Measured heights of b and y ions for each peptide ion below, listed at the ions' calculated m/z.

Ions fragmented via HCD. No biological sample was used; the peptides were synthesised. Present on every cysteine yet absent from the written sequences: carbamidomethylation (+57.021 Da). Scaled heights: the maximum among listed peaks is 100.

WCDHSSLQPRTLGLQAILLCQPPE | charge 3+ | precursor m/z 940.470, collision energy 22
245.113: 9 (y2)
342.166: 100 (y3)
470.225: 4 (y4)
630.255: 4 (y5)
743.339: 4 (y6)
826.404: 1 (b14^2)
856.423: 5 (y7)
890.433: 4 (b15^2)
925.952: 6 (b16^2)
982.494: 17 (b17^2)
1039.036: 19 (b18^2)
1095.578: 17 (b19^2)
1175.593: 12 (b20^2)
1239.623: 95 (b21^2)
1288.149: 3 (b22^2)

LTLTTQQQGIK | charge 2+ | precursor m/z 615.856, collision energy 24
147.113: 16 (y1)
215.139: 54 (b2)
260.197: 3 (y2)
317.218: 13 (y3)
328.223: 4 (b3)
401.725: 5 (y7^2)
429.271: 15 (b4)
445.277: 8 (y4)
452.248: 9 (y8^2)
508.790: 63 (y9^2)
530.318: 2 (b5)
559.314: 18 (y10^2)
573.336: 14 (y5)
658.377: 3 (b6)
701.394: 24 (y6)
786.436: 3 (b7)
802.442: 68 (y7)
903.489: 100 (y8)
914.494: 3 (b8)
971.516: 2 (b9)
1016.573: 69 (y9)
1084.600: 4 (b10)
1117.621: 11 (y10)

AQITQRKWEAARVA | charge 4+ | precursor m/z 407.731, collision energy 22
189.123: 1 (y2)
200.103: 11 (b2)
313.187: 1 (b3)
345.224: 1 (y3)
381.209: 1 (b9^3)
401.714: 1 (y7^2)
416.262: 3 (y4)
439.246: 15 (y11^3)
476.941: 100 (y12^3)
487.299: 6 (y5)
513.623: 8 (b13^3)
519.627: 26 (y13^3)
607.841: 3 (y10^2)
616.341: 3 (y6)
658.365: 6 (y11^2)

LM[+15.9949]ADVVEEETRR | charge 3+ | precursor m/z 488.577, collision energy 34
175.119: 11 (y1)
216.638: 4 (y3^2)
261.127: 5 (b2)
281.159: 3 (y4^2)
331.220: 1 (y2)
332.164: 1 (b3)
345.680: 9 (y5^2)
410.201: 6 (y6^2)
432.268: 4 (y3)
447.191: 1 (b4)
459.736: 12 (y7^2)
509.270: 43 (y8^2)
561.310: 3 (y4)
566.783: 24 (y9^2)
602.302: 100 (y10^2)
675.820: 21 (y11^2)
690.353: 2 (y5)
819.396: 4 (y6)
918.464: 3 (y7)
1132.559: 1 (y9)

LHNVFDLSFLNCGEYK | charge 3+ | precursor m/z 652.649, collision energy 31
147.113: 10 (y1)
251.150: 24 (b2)
310.176: 22 (y2)
328.639: 2 (y5^2)
363.682: 6 (b6^2)
365.193: 16 (b3)
385.661: 2 (y6^2)
420.224: 3 (b7^2)
439.219: 3 (y3)
442.203: 4 (y7^2)
463.740: 4 (b8^2)
464.262: 24 (b4)
496.240: 19 (y4)
515.737: 2 (y8^2)
537.274: 2 (b9^2)
611.330: 13 (b5)
656.271: 33 (y5)
726.357: 53 (b6)
770.314: 100 (y6)
796.377: 4 (y13^2)
839.441: 20 (b7)
883.398: 65 (y7)
926.473: 26 (b8)
1030.466: 31 (y8)
1073.542: 11 (b9)
1117.498: 18 (y9)
1186.625: 2 (b10)

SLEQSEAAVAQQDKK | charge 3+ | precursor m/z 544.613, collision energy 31
147.113: 9 (y1)
201.123: 68 (b2)
275.208: 30 (y2)
330.166: 9 (b3)
359.198: 5 (y6^2)
390.235: 7 (y3)
408.732: 9 (y7^2)
444.251: 9 (y8^2)
458.225: 6 (b4)
479.769: 24 (y9^2)
518.293: 13 (y4)
544.291: 20 (y10^2)
587.807: 66 (y11^2)
646.352: 22 (y5)
651.836: 35 (y12^2)
674.299: 2 (b6)
716.357: 96 (y13^2)
717.389: 100 (y6)
745.336: 3 (b7)
772.899: 4 (y14^2)
816.457: 47 (y7)
887.495: 42 (y8)
958.532: 31 (y9)
1087.574: 12 (y10)
1174.606: 32 (y11)

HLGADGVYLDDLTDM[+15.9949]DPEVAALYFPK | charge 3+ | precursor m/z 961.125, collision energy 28
147.113: 10 (y1)
244.166: 90 (y2)
251.150: 22 (b2)
276.132: 1 (b6^2)
308.172: 3 (b3)
325.666: 1 (b7^2)
379.209: 9 (b4)
391.234: 75 (y3)
407.198: 9 (b8^2)
463.740: 15 (b9^2)
494.236: 18 (b5)
521.254: 4 (b10^2)
551.257: 8 (b6)
554.297: 36 (y4)
567.813: 68 (y10^2)
578.767: 8 (b11^2)
625.327: 4 (y11^2)
635.309: 5 (b12^2)
650.326: 83 (b7)
667.381: 27 (y5)
685.833: 18 (b13^2)
698.844: 7 (y12^2)
738.419: 33 (y6)
743.346: 2 (b14^2)
756.358: 4 (y13^2)
806.882: 8 (y14^2)
809.456: 54 (y7)
813.389: 57 (b8)
816.864: 4 (b15^2)
874.378: 4 (b16^2)
908.524: 24 (y8)
926.473: 34 (b9)
987.425: 8 (b18^2)
1036.959: 6 (b19^2)
1037.567: 9 (y9)
1041.500: 22 (b10)
1072.478: 9 (b20^2)
1107.997: 8 (b21^2)
1134.619: 100 (y10)
1156.527: 53 (b11)
1249.646: 35 (y11)
1269.611: 39 (b12)
1370.659: 17 (b13)
1372.654: 3 (y25^2)
1396.682: 13 (y12)
1485.686: 12 (b14)
1511.709: 16 (y13)
1612.756: 11 (y14)
1632.721: 3 (b15)
1747.748: 15 (b16)

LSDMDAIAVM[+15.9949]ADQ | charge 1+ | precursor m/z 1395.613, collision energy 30
147.076: 7 (y1)
262.103: 13 (y2)
316.150: 14 (b3)
333.140: 18 (y3)
447.191: 8 (b4)
480.176: 48 (y4)
562.218: 32 (b5)
579.244: 24 (y5)
633.255: 100 (b6)
650.281: 23 (y6)
746.339: 42 (b7)
763.365: 9 (y7)
817.376: 51 (b8)
916.444: 17 (b9)

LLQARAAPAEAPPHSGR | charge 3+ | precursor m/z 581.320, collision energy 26
175.119: 3 (y1)
227.175: 8 (b2)
228.619: 5 (y4^2)
277.146: 6 (y5^2)
319.172: 3 (y3)
325.672: 100 (y6^2)
355.234: 3 (b3)
361.191: 25 (y7^2)
362.727: 4 (b7^2)
411.253: 4 (b8^2)
425.712: 1 (y8^2)
446.772: 7 (b9^2)
456.231: 3 (y4)
461.230: 1 (y9^2)
509.757: 10 (y10^2)
511.293: 33 (b10^2)
546.812: 14 (b11^2)
553.284: 38 (y5)
595.338: 2 (b12^2)
650.337: 66 (y6)
658.845: 1 (y13^2)
694.363: 7 (y14^2)
721.374: 10 (y7)
724.446: 25 (b7)
758.392: 30 (y15^2)
814.934: 8 (y16^2)
850.417: 6 (y8)
892.536: 10 (b9)
921.454: 6 (y9)
1018.506: 2 (y10)
1021.579: 29 (b10)
1092.616: 46 (b11)

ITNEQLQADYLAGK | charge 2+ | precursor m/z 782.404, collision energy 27
147.113: 7 (y1)
204.134: 40 (y2)
215.139: 22 (b2)
275.171: 48 (y3)
329.182: 10 (b3)
388.255: 23 (y4)
458.225: 26 (b4)
489.766: 2 (y9^2)
551.319: 25 (y5)
553.796: 2 (y10^2)
586.283: 30 (b5)
618.317: 3 (y11^2)
666.346: 29 (y6)
675.338: 13 (y12^2)
699.367: 14 (b6)
725.862: 14 (y13^2)
737.383: 69 (y7)
827.426: 6 (b7)
865.441: 94 (y8)
898.463: 5 (b8)
978.525: 100 (y9)
1013.490: 5 (b9)
1106.584: 54 (y10)
1176.553: 6 (b10)
1235.627: 29 (y11)
1289.637: 3 (b11)
1349.670: 38 (y12)
1450.717: 8 (y13)

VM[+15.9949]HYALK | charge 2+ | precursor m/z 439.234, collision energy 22
147.113: 53 (y1)
247.111: 24 (b2)
260.197: 7 (y2)
316.182: 11 (y5^2)
366.181: 11 (b6^2)
389.699: 36 (y6^2)
494.297: 11 (y4)
631.356: 100 (y5)
731.354: 32 (b6)
778.392: 5 (y6)

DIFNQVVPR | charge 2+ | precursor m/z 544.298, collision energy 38
175.119: 29 (y1)
229.118: 36 (b2)
272.172: 100 (y2)
299.687: 1 (y5^2)
356.709: 1 (y6^2)
371.240: 59 (y3)
376.187: 5 (b3)
470.309: 67 (y4)
490.230: 5 (b4)
598.367: 51 (y5)
618.288: 5 (b5)
712.410: 74 (y6)
717.357: 1 (b6)
859.478: 73 (y7)

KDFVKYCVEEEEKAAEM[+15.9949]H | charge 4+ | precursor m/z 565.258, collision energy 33
156.077: 100 (y1)
244.129: 14 (b2)
252.100: 1 (y4^2)
287.618: 2 (y5^2)
303.112: 20 (y2)
309.684: 1 (b5^2)
351.666: 9 (y6^2)
391.198: 6 (b3)
416.187: 5 (y7^2)
432.155: 8 (y3)
471.231: 2 (b7^2)
480.708: 2 (y8^2)
490.266: 13 (b4)
503.192: 20 (y4)
520.765: 2 (b8^2)
547.557: 1 (y13^3)
562.268: 1 (b13^3)
574.229: 27 (y5)
585.287: 3 (b9^2)
585.947: 1 (b14^3)
590.255: 5 (y14^3)
609.626: 1 (b15^3)
609.751: 5 (y10^2)
618.361: 4 (b5)
623.278: 2 (y15^3)
649.808: 3 (b10^2)
659.285: 4 (y11^2)
672.301: 2 (y16^3)
702.324: 5 (y6)
710.643: 7 (y17^3)
714.329: 4 (b11^2)
739.300: 4 (y12^2)
778.851: 2 (b12^2)
781.424: 1 (b6)
820.832: 5 (y13^2)
831.367: 2 (y7)
878.417: 1 (b14^2)
884.879: 3 (y14^2)
934.414: 1 (y15^2)
941.455: 1 (b7)
960.409: 1 (y8)
1040.523: 1 (b8)
1089.452: 1 (y9)
1169.566: 1 (b9)

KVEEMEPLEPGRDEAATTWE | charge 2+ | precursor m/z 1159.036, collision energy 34
228.171: 16 (b2)
334.140: 47 (y2)
357.213: 35 (b3)
486.256: 19 (b4)
607.272: 8 (y5)
617.296: 33 (b5)
746.339: 83 (b6)
891.422: 11 (b16^2)
941.946: 15 (b17^2)
956.476: 14 (b8)
992.470: 15 (b18^2)
1085.510: 45 (b19^2)
1085.518: 45 (b9)
1232.554: 100 (y11)
1361.597: 12 (y12)
1571.734: 40 (y14)